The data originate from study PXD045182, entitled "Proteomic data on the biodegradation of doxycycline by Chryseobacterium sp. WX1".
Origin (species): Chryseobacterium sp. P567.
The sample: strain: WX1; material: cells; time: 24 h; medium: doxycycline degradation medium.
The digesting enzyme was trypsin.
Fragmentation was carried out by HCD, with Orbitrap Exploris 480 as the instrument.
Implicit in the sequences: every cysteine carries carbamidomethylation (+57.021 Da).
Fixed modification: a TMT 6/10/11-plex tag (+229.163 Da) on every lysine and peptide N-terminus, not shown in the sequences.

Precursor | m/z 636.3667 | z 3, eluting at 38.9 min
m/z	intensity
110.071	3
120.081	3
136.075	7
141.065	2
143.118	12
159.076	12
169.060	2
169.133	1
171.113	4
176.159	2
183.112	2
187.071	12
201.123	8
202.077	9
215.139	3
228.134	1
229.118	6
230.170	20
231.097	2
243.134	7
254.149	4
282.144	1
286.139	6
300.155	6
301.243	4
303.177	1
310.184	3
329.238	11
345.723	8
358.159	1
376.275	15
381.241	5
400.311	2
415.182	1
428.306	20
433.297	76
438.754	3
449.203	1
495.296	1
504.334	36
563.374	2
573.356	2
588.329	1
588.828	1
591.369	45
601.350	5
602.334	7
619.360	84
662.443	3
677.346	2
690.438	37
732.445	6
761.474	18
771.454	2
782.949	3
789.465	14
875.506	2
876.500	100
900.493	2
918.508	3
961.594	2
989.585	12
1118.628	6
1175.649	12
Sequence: VVYVADLEGLN[Deamidated]AGK [confident, 99%]
Mods: deamidation on N11 | Formula: C81[13C]8H145N17[15N]2O26 | Precursor mass error: -1.8 ppm | Share of listed intensity explained: 91% | Cleavages seen: 13 of 13 | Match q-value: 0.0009 | Measured neutral mass: 1906.078 Da
Interpreted peaks: 376.275: y(1) +K | 433.297: y(2) +G | 504.334: y(3) +A | 619.360: y(4) +N[Deamidated] | 310.184: y(4)^2 | 732.445: y(5) +L | 789.465: y(6) +G | 918.508: y(7) +E | 329.238: b(1) +V | 428.306: b(2) +V | 591.369: b(3) +Y | 690.438: b(4) +V | 761.474: b(5) +A | 876.500: b(6) +D | 989.585: b(7) +L | 1118.628: b(8) +E | 1175.649: b(9) +G | 601.350: y(4)-H2O | 602.334: y(4)-NH3 | 900.493: y(7)-H2O | 573.356: b(3)-H2O | 301.243: a(1) | 400.311: a(2) | 563.374: a(3) | 662.443: a(4) | 961.594: a(7) | 143.118: internal VA-CO | 159.076: internal AD-CO | 171.113: internal VA | 187.071: internal AD | 201.123: internal DL-CO | 215.139: internal LE-CO | 229.118: internal DL | 243.134: internal LE | 286.139: internal VAD | 300.155: internal ADL | 358.159: internal DLE | 415.182: internal DLEG | 449.203: internal YVAD | 136.075: imm(Y) | 230.170: cleaved tag